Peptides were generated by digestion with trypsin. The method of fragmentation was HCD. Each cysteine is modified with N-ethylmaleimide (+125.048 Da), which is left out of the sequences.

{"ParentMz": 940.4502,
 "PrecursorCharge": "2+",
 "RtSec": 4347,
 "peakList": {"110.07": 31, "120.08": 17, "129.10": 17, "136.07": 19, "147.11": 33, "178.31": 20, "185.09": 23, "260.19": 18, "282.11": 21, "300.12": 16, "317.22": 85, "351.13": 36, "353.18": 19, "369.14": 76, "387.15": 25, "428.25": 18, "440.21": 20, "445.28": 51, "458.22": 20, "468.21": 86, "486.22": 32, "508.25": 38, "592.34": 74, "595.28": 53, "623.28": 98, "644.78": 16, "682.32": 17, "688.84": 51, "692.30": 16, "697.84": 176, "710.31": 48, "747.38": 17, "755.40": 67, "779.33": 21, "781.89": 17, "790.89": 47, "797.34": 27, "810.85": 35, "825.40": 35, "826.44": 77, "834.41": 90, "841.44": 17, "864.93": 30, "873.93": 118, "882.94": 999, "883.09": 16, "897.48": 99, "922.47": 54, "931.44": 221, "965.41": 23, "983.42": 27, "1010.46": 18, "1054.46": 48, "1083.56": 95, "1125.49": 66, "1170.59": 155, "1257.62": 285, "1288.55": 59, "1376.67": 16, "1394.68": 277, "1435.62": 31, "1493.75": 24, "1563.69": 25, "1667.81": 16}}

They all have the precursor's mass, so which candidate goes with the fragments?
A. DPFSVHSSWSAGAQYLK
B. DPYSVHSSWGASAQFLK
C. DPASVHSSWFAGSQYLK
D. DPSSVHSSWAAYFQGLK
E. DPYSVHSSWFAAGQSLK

The peptide is DPSSVHSSWAAYFQGLK (D).

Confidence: 99%
Assignments: y1 = 147.11; y2 = 260.19; y3 = 317.22; y4 = 445.28; y5 = 592.34; y6 = 755.40; y7 = 826.44; y8 = 897.48; y9 = 1083.56; y10 = 1170.59; y11 = 1257.62; y12 = 1394.68; y12 2+ = 697.84; y13 = 1493.75; y13 2+ = 747.38; y14 2+ = 790.89; y15 = 1667.81; y15 2+ = 834.41; y16 2+ = 882.94; b3 = 300.12; b4 = 387.15; b5 = 486.22; b6 = 623.28; b7 = 710.31; b8 = 797.34; b9 = 983.42; b10 = 1054.46; b11 = 1125.49; b12 = 1288.55; b12 2+ = 644.78; b13 = 1435.62; b14 = 1563.69; b15 2+ = 810.85; y1-H2O = 129.10; y4-NH3 = 428.25; y12-H2O = 1376.67; y12-H2O 2+ = 688.84; y14-H2O 2+ = 781.89; y15-H2O 2+ = 825.40; y16-H2O 2+ = 873.93; b3-H2O = 282.11; b4-H2O = 369.14; b5-H2O = 468.21; b7-H2O = 692.30; b8-H2O = 779.33; b9-H2O = 965.41; a2 = 185.09; a5 = 458.22; a6 = 595.28; a7 = 682.32; precursor-H2O 2+ = 931.44; int(PSSVH) = 508.25; H immonium = 110.07; F immonium = 120.08; Y immonium = 136.07